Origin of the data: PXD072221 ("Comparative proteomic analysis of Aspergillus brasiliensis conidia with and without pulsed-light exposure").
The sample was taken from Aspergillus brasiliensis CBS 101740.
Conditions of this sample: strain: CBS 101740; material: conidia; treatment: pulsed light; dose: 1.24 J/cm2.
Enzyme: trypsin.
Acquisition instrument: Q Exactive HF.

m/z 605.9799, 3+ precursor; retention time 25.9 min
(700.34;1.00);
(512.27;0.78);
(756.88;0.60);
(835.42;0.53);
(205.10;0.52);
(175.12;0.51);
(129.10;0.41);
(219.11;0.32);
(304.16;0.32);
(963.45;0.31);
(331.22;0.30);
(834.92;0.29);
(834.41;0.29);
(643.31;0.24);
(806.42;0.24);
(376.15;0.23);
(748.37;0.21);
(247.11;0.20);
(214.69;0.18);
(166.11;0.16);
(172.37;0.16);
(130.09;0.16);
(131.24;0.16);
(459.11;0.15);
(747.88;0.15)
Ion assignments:
166.11 → y2(2+)
175.12 → y1
205.10 → b2
304.16 → b3
331.22 → y2
512.27 → y8(2+)
643.31 → y10(2+)
700.34 → y11(2+)
747.88 → y12-H2O(2+)
748.37 → y12-NH3(2+)
756.88 → y12(2+)
806.42 → y13(2+)
834.92 → y14(2+)
835.42 → y14(2+)+i
Best candidate: FGVLNFDHSKPQDRR [99%]
Modified residues: none
Formula: C80H122N26O23
Share of listed intensity explained: 69%
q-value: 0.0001
From protein: DUF676 domain-containing protein (ASPBRDRAFT_171236, A0A1L9URE2)
Protein's organism: Aspergillus brasiliensis
Stretches of unproven order: F6-D7, H8-D13